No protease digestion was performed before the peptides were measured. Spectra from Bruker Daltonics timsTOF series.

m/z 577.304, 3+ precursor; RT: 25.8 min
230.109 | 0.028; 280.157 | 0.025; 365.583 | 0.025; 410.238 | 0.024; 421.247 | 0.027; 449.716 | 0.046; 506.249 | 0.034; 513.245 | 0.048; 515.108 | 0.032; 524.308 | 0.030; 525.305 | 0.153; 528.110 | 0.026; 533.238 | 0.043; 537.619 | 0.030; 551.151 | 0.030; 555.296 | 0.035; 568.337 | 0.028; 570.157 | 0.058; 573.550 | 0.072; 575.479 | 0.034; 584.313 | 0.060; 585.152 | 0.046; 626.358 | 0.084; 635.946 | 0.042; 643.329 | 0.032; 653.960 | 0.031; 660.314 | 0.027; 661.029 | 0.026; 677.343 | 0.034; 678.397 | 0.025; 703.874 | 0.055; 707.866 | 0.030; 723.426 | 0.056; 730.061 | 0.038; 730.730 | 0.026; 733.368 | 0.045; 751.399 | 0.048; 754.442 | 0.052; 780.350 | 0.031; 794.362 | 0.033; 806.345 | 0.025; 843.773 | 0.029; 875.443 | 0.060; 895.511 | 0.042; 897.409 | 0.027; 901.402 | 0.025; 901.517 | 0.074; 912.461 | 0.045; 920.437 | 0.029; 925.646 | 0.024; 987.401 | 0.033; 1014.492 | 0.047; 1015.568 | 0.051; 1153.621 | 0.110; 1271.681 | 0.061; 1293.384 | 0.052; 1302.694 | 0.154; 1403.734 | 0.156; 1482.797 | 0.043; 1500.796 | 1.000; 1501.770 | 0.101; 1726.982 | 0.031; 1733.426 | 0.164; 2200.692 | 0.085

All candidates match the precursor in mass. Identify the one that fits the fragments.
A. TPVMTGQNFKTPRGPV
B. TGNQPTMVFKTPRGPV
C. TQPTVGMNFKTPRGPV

C.

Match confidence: secure, 99%
What each peak is: {"525.305": "y5", "626.358": "y6", "754.442": "y7", "901.517": "y8", "1015.568": "y9", "1403.734": "y13", "1500.796": "y14", "230.109": "b2", "584.313": "b6", "1302.694": "b12", "1482.797": "y14-H2O", "643.329": "b12-NH3^2+"}